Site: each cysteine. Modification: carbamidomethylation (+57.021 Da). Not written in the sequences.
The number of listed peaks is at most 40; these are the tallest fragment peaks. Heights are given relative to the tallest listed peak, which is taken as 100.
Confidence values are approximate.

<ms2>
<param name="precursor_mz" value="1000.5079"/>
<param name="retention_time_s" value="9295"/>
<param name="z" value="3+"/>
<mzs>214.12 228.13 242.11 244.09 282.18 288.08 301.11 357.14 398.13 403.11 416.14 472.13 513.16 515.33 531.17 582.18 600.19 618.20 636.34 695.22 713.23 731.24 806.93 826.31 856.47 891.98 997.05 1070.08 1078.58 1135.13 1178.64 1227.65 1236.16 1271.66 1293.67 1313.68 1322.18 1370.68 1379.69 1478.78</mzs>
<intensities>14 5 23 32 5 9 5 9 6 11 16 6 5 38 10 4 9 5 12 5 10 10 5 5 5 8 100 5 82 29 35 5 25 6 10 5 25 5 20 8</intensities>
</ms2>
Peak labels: y4 at 515.33, y10 at 1271.66, y10++ at 636.34, y13++ +LID at 806.93, y14++ +V at 856.47, y15++ +A at 891.98, y17++ +PI at 997.05, y18++ +Y at 1078.58, y19++ +L at 1135.13, y20++ +S at 1178.64, y21++ +D at 1236.16, y22++ +D at 1293.67, y23++ +G at 1322.18, y24++ +D at 1379.69, b3 +[+42.0106]-AGA at 242.11, b4 +D at 357.14, b8 at 731.24, y18-NH3++ at 1070.08, y21-NH3++ at 1227.65, y23-NH3++ at 1313.68, y24-H2O++ at 1370.68, b8-H2O at 713.23, b9-H2O at 826.31, a3 at 214.12, internal VQ at 228.13, internal NE at 244.09, internal PIA at 282.18, internal DGD at 288.08, internal GADG at 301.11, internal DGDD at 403.11
Leading candidate: [+42.0106]-AGADGDDSLYPIAVLIDELRNEDVQLR
Match probability: 99%
Molecular formula: C129H207N35O47 | Precursor error: +4.5 ppm | Protein's organism: Sparus aurata | Observed mass: 2998.502 Da

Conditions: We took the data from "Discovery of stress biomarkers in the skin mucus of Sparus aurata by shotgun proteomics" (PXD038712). The material is from Sparus aurata. Experimental condition: material: skin mucus; treatment: hypoxia. Proteins were cut into peptides with trypsin. What were the spectra measured on? Q Exactive.